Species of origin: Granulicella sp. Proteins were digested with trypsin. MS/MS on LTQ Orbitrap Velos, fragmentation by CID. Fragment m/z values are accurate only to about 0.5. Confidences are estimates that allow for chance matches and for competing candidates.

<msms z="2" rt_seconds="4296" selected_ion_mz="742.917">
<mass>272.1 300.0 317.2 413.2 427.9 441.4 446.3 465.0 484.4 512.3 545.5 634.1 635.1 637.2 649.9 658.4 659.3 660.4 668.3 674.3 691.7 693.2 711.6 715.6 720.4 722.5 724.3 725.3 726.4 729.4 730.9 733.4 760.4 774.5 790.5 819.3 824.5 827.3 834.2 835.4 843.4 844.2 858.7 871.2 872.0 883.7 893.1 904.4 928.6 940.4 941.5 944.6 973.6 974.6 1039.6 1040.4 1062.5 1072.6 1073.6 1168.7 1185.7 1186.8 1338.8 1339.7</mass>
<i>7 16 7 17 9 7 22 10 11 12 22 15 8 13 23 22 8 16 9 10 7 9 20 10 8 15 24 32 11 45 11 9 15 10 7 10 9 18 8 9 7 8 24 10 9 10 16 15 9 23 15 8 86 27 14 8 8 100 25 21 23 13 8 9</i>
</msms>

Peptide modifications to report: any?
None.

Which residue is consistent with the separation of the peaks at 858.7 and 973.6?
Measured gap 114.9 versus residue mass 115.0: a match to aspartate (D).

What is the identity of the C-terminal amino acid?
Residue: lysine (K).

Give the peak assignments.
y3 +GLK = 317.2, y4 +E = 446.3, y5 +V = 545.5, y6 +L = 658.4, y7 +A = 729.4, y8 +E = 858.7, y9 +D = 973.6, y10 +V = 1072.6, y11 +I = 1185.7, y12++ +L = 649.9, b3 +GEL = 300.0, b4 +I = 413.2, b5 +V = 512.3, b8 +DEA = 827.3, b9 +L = 940.4, b10 +V = 1039.6, b11 +E = 1168.7, b13 +GL = 1338.8, a3 = 272.1, a5 = 484.4, y6 13C = 659.3, b9 13C = 941.5, y9 13C = 974.6, b10 13C = 1040.4, y10 13C = 1073.6, y11 13C = 1186.8

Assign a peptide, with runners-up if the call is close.
1. GELIVDEALVEGLK	confident

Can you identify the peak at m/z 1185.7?
The annotation at m/z 1185.7 is y11, which stands for the last 11 residues (IVDEALVEGLK), charge 1+.

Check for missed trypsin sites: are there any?
Missed sites: 0.

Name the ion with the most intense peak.
m/z 1072.6 is due to y10, that is, the last 10 residues (VDEALVEGLK), charge 1+.